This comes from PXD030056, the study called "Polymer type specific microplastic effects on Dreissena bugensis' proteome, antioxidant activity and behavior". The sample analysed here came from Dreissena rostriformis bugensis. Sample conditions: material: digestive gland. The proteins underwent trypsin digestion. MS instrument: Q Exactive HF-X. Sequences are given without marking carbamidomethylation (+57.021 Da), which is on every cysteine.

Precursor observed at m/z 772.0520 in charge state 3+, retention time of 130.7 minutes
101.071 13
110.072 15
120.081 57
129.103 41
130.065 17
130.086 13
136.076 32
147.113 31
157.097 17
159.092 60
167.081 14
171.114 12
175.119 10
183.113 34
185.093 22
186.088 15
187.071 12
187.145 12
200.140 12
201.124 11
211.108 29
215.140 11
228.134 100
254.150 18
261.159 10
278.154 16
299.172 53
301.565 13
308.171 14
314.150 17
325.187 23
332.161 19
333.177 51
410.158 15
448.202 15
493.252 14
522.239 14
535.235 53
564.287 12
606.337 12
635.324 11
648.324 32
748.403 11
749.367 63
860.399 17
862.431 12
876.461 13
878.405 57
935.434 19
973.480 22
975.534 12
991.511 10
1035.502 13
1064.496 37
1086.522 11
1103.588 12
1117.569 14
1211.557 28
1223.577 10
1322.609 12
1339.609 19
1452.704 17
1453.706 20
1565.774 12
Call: LNAAGQGHLIQFWETLSDGEK [near certain, 99%]
Modifications: none; Chemical formula: C103H156N28O33; Mass error: -2.1 ppm; Matched intensity: 70%; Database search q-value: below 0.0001; Protein match: UDP-N-acetylglucosamine diphosphorylase (DPMN_012763, A0A9D4N328); Position in protein: 40-60; Order taken from the database: L1-N2, A4-H8, G19-E20
Fragment assignments:
ion	m/z
y1	147.113
y3	333.177
y4	448.202
y5	535.235
y6	648.324
y8	878.405
y9	1064.496
y10	1211.557
y11	1339.609
y12	1452.704
b2	228.134
b3	299.172
b8	749.367
b10	975.534
b11	1103.588
b14	1565.774
b18++	991.511
y1-H2O	129.103
y1-NH3	130.086
y8-H2O	860.399
y11-NH3	1322.609
y19-NH3++	1035.502
b2-NH3	211.108
a2	200.140
internal-LS-H2O	183.113
internal-NA	186.088
internal-GE	187.071
internal-TL-CO	187.145
internal-LS	201.124
internal-TL	215.140
internal-GHL	308.171
imm(Q)	101.071
imm(H)	110.072
imm(F)	120.081
imm(W)	159.092
y12 13C	1453.706